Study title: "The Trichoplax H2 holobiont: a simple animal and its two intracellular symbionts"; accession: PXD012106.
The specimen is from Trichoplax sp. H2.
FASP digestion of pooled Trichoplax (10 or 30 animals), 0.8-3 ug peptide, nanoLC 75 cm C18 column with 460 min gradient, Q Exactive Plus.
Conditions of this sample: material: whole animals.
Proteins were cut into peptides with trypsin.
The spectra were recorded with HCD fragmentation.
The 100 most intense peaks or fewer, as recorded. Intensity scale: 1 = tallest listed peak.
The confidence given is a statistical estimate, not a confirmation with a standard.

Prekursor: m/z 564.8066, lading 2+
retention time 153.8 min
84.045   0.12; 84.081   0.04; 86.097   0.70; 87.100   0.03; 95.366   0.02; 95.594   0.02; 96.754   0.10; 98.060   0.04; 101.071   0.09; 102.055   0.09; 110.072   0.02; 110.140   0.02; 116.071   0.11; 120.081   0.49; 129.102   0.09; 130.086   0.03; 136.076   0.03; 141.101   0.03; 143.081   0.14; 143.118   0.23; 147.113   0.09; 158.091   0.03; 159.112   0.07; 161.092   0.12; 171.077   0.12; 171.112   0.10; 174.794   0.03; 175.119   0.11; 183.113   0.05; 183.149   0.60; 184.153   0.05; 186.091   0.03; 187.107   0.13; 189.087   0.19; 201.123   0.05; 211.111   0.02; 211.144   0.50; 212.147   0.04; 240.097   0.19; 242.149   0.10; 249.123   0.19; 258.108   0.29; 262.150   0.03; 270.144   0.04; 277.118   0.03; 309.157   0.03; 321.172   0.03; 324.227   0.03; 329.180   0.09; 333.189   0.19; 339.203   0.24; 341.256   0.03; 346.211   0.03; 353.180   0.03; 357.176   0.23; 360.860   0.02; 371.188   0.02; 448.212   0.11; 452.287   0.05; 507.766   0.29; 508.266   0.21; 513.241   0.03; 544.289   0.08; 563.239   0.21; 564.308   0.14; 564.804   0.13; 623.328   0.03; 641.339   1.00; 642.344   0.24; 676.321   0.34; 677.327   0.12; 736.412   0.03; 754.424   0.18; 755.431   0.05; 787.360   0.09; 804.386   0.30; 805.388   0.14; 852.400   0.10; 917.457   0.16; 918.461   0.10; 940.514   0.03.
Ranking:
#1 STSVLPPNWK [secure, 99%]
Molecular formula: C52H81N13O15
Monoisotopic mass: 1127.5975 Da
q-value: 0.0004
From protein: Small ribosomal subunit protein uS15 (TRIADDRAFT_36727, B3SBL0)
Observed mass: 1127.599 Da
Order not fixed by the main ion series: S1-T2, S3-V4, P7-N8
Matched peaks: 641.339 (y5), 86.097 (imm L/I), 258.108 (b3-18), 642.344 (y5+i), 357.176 (b4-18), 189.087 (b2), 333.189 (y2), 754.424 (y6), 564.804 (precursor^2), 161.092 (a2), 171.077 (b2-18), 129.102 (y1-18), 147.113 (y1), 544.289 (y4), 755.431 (y6+i), 84.081 (imm K-17), 940.514 (y8), 309.157 (PPN internal), 321.172 (y5^2), 87.100 (imm L/I+i), 130.086 (y1-17)